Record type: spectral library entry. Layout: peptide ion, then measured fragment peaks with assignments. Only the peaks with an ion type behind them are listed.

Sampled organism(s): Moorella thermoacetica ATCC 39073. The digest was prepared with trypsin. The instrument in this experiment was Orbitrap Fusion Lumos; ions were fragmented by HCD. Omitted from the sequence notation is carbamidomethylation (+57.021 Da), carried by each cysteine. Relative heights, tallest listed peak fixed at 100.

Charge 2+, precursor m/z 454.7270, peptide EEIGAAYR
	136.076[17] <imm(Y)>
	175.119[19] <y1+>
	231.098[20] <a2+>
	241.082[12] <b2-H2O+>
	259.093[16] <b2+>
	321.156[7] <y2-NH3+>
	338.182[6] <y2+>
	409.222[18] <y3+>
	411.188[6] <b4-H2O+>
	480.257[13] <y4+>
	537.279[100] <y5+>
	650.363[38] <y6+>
Estimated confidence: confident

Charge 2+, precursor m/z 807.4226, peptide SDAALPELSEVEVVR
	157.133[5] <int(AL-CO)>
	175.119[15] <y1+>
	185.128[6] <int(AL)>
	201.123[5] <int(LS)>
	203.066[5] <b2+>
	211.143[5] <int(LP)>
	227.102[7] <int(PE)>
	258.108[5] <int(DAA)>
	274.103[30] <b3+>
	345.140[22] <b4+>
	578.812[6] <y10++>
	817.445[10] <y7+>
	1059.562[4] <y9+>
	1138.612[5] <y10-H2O+>
	1156.622[100] <y10+>
	1269.697[6] <y11+>
Estimated confidence: confident